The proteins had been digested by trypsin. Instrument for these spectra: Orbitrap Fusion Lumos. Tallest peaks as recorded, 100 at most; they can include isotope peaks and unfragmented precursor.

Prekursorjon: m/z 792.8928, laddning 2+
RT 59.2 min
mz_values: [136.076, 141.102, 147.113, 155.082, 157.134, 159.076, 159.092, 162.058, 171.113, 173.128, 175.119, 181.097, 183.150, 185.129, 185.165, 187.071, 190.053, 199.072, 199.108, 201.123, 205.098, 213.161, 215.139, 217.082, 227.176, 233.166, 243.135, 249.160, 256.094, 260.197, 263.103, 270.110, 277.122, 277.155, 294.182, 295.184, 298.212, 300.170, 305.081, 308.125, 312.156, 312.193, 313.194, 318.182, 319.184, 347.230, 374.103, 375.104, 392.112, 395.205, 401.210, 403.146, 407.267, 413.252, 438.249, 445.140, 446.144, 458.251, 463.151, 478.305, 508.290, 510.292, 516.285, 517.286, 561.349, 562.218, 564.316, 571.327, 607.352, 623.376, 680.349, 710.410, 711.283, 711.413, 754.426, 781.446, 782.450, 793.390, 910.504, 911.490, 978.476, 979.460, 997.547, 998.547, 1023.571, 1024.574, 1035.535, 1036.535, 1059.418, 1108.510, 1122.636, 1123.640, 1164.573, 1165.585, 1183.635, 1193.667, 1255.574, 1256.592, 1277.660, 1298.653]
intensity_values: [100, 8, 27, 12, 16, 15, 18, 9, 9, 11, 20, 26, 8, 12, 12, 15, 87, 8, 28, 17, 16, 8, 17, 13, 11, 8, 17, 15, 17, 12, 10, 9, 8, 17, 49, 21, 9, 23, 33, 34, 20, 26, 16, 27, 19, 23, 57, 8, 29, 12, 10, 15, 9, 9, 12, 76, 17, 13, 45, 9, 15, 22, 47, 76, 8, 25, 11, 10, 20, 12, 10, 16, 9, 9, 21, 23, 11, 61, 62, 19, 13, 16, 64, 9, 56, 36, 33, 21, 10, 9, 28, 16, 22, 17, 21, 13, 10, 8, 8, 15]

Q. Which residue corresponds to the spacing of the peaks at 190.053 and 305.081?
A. They sit 115.028 apart, and that matches aspartate (D) (residue mass 115.027).

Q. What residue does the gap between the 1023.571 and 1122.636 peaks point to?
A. Measured gap 99.065 versus residue mass 99.068: a match to valine (V).

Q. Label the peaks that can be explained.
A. 147.113 y1 | 347.230 y3 | 510.292 y4 | 623.376 y5 | 710.410 y6 | 781.446 y7 | 1023.571 y9 | 1122.636 y10 | 1193.667 y11 | 190.053 b1 | 305.081 b2 | 392.112 b3 | 463.151 b4 | 562.218 b5 | 374.103 b3-H2O | 445.140 b4-H2O | 162.058 a1 | 136.076 imm Y | 375.104 b3-H2O isotope | 446.144 b4-H2O isotope | 711.413 y6 isotope | 782.450 y7 isotope | 1024.574 y9 isotope | 1123.640 y10 isotope

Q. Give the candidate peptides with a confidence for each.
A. [+42.0106]-M[+15.9949]DSAVLEASLYTVK
P(correct): 0.90
Also possible: none

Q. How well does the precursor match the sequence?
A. The deviation from the calculated m/z of 792.8949 is -2.7 ppm.